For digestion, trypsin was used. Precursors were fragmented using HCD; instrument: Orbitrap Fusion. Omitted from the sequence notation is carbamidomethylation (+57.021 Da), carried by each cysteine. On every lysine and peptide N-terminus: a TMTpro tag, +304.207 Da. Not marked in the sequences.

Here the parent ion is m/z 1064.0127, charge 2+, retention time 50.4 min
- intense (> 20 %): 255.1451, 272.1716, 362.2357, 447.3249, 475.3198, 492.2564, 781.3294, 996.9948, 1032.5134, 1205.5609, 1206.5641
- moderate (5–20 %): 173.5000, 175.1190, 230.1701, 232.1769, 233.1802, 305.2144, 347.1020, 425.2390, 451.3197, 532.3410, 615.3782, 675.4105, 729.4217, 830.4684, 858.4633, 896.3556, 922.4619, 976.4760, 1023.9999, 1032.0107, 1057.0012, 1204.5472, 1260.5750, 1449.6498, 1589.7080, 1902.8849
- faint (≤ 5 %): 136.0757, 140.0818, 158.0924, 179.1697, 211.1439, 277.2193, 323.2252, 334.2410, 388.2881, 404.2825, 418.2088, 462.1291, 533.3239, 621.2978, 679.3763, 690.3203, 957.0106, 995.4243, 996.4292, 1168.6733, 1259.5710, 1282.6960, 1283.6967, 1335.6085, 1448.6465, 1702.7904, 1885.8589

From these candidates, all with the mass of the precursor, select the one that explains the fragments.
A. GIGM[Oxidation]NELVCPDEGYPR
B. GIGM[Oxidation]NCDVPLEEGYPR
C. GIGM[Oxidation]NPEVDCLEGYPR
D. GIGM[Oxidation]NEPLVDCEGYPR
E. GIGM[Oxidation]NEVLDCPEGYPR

The peptide is GIGM[Oxidation]NEPLVDCEGYPR (D). Matches among the b and y ions: 11 for A, 9 for B, 9 for C, 14 for D and 11 for E.

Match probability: 0.99
Peak assignments:
immonium Y 136.0757
y1-NH3 158.0924
y1 175.1190
internal PL 211.1439
y2-NH3 255.1451
y2 272.1716
intact tag 305.2144
a1 334.2410
internal CEG 347.1020
b1 362.2357
y3-NH3 418.2088
internal PLVD 425.2390
a2 447.3249
internal DCEG 462.1291
b2 475.3198
y4 492.2564
b3 532.3410
b4-CH4SO 615.3782
y5 621.2978
b4 679.3763
b5-CH4SO 729.4217
y6 781.3294
b6-CH4SO 858.4633
y7 896.3556
b6 922.4619
y8 995.4243
y8 13C 996.4292
p-CH4SO(2+) 1032.0107
y10 1205.5609
b10-CH4SO 1282.6960
b10-CH4SO 13C 1283.6967
y12 1448.6465
y12 13C 1449.6498